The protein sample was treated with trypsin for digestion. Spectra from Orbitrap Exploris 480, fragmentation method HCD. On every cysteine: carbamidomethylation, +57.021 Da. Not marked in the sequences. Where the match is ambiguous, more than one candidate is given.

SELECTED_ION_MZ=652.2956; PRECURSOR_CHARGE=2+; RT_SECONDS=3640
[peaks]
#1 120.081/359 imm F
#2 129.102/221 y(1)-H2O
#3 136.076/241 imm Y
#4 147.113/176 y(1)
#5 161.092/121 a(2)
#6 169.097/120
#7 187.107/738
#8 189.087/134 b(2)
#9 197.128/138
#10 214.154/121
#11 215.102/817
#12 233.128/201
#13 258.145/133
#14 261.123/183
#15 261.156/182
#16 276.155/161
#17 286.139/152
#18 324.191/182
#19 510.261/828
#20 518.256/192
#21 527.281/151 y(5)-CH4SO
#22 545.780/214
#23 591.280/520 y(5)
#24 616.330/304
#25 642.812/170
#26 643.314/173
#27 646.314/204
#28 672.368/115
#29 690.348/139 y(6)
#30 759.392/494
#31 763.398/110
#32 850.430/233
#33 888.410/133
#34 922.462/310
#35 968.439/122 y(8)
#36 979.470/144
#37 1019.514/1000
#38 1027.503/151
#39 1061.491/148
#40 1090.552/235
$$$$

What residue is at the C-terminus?
Lysine, written K.

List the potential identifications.
TSFDYVPEM[Oxidation]AK - secure, 99%
Probably co-isolated: DVAPYLQAADNK [z=2] - 215.10 b(2) | 261.16 y(2) | 286.14 b(3) | 518.26 y(5) | 646.31 y(6) | 922.46 y(8) | 1019.51 y(9) | 1090.55 y(10)